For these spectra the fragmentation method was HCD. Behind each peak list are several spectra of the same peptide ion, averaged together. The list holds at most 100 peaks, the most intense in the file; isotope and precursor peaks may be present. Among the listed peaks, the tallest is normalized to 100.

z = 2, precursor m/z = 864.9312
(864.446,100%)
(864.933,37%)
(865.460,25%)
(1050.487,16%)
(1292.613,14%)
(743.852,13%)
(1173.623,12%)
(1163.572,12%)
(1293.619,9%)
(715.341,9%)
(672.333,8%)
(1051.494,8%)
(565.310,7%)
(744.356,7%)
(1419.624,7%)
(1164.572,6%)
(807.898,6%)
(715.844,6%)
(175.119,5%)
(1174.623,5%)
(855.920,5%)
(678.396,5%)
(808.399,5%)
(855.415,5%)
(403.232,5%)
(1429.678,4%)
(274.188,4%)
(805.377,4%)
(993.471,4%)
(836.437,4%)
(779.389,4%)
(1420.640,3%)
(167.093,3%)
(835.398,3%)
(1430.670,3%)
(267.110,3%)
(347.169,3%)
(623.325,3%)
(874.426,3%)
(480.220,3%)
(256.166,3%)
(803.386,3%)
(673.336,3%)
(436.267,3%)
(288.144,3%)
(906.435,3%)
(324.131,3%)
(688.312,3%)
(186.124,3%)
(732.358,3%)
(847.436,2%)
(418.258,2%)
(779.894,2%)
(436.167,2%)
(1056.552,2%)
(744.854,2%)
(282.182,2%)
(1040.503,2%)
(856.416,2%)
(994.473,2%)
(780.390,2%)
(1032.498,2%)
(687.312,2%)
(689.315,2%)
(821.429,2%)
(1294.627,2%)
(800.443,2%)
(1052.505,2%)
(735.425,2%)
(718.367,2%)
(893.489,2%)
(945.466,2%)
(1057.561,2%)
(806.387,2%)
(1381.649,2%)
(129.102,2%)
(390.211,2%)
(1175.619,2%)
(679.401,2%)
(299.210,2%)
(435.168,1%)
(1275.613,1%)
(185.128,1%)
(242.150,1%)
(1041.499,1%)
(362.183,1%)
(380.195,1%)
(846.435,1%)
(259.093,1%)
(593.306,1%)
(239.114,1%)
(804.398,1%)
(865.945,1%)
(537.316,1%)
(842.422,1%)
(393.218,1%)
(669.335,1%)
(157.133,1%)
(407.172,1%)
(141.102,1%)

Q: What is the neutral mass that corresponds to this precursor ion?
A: 1727.848 Da, the result of (m/z minus 1.00728) times 2.

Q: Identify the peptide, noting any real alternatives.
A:
* IK[Carboxymethyl]HEIGSAYPGDEVR: 0.99

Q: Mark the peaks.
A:
864.933  precursor++
1050.487  y10+
1292.613  y12+
1163.572  y11+
1293.619  y12+ 13C
715.341  y13++
672.333  y6+
1051.494  y10+ 13C
1164.572  y11+ 13C
715.844  y13++ 13C
175.119  y1+
403.232  y3+
1429.678  y13+
274.188  y2+
993.471  y9+
835.398  y7+
1430.670  y13+ 13C
673.336  y6+ 13C
906.435  y8+
282.182  b2-H2O+
1040.503  b9-NH3+
994.473  y9+ 13C
1294.627  y12+ 13C2
1052.505  y10+ 13C2
1041.499  b9-NH3+ 13C
362.183  HEI-H2O internal
380.195  HEI internal

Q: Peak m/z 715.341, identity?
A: m/z 715.341 = y13++; the last 13 residues (HEIGSAYPGDEVR), charge 2+.

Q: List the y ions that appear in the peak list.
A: y1, y2, y3, y6, y7, y8, y9, y10, y11, y12 and y13.

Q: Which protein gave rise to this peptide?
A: Cell shape-determining protein MreB (mreB, P0A9X4), residues 218 to 232.